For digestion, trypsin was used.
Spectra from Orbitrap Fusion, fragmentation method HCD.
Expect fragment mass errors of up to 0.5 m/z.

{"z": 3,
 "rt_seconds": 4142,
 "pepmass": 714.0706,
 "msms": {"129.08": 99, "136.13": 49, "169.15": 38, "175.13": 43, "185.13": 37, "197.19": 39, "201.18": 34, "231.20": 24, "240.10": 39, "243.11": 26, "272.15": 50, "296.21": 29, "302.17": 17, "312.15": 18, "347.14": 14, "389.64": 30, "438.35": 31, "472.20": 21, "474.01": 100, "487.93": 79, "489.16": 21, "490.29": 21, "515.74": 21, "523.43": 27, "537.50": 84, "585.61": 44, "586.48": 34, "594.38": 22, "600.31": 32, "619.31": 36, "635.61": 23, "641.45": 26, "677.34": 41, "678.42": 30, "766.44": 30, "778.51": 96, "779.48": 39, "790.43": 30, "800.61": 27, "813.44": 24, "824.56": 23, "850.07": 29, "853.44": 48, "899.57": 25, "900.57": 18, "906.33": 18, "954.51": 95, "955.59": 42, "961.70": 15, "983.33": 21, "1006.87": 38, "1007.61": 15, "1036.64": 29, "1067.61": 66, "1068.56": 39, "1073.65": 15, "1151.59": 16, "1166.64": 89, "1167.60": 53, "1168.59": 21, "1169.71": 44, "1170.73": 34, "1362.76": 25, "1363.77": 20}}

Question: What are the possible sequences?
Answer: KGTLQIHPVVITSFEIAMR (secure, 99%)

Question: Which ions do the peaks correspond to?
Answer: 778.51 -> b7; 954.51 -> y8; 1166.64 -> y10; 537.50 -> b10++; 487.93 -> b9++; 1067.61 -> y9; 1167.60 -> y10 isotope; 853.44 -> y7; 175.13 -> y1; 955.59 -> y8 isotope; 779.48 -> b7 isotope; 1068.56 -> y9 isotope; 169.15 -> b2-NH3; 1006.87 -> y18++; 619.31 -> y5; 438.35 -> b8++; 766.44 -> y6; 641.45 -> b6; 1362.76 -> y12; 635.61 -> b12-H2O++; 472.20 -> y4-H2O; 490.29 -> y4; 1363.77 -> y12 isotope; 1073.65 -> b10

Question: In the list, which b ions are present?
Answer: b6, b7, b8, b9 and b10.